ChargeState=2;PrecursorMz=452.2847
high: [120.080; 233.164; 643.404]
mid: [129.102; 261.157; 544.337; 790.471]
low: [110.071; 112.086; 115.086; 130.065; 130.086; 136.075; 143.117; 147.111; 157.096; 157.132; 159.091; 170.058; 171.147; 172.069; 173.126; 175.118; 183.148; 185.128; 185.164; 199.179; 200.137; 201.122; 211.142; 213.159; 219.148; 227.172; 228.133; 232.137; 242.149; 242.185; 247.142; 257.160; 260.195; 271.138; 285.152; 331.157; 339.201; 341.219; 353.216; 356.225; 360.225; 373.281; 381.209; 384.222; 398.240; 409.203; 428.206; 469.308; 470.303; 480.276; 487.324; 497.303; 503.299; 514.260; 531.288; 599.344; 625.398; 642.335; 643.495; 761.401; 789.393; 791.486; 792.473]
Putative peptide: LFVGNLLK
Estimated confidence: near certain
Modified residues: none
Molecular formula: C44H74N10O10
Theoretical neutral mass: 902.5589 Da
Mass error: -4.5 ppm
Explained intensity: 78%
Cleavages seen: 7 of 7
Measured neutral mass: 902.555 Da
Cleavage: one end was not made by the enzyme
Assigned peaks: 120.08 [Imm-F] | 233.16 [a2] | 643.40 [y6] | 261.16 [b2] | 544.34 [y5] | 790.47 [y7] | 129.10 [y1-H2O] | 271.14 [int(VGN)] | 285.15 [int(GNL)] | 147.11 [y1] | 260.20 [y2] | 384.22 [int(VGNL)] | 219.15 [int(FV-CO)] | 130.09 [y1-NH3] | 469.31 [y4-H2O] | 373.28 [y3] | 172.07 [int(GN)] | 531.29 [b5] | 247.14 [int(FV)] | 199.18 [int(LL-CO)] | 487.32 [y4] | 157.10 [int(VG)] | 360.23 [b3] | 242.19 [y2-H2O] | 200.14 [int(NL-CO)] | 228.13 [int(NL)] | 514.26 [b5-NH3] | 470.30 [y4-NH3] | 227.17 [int(LL)]

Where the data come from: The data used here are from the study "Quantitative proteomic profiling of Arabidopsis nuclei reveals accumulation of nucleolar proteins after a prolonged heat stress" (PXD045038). organism=Arabidopsis thaliana. The peptides come from proteins digested with trypsin. Instrument = Q Exactive Plus.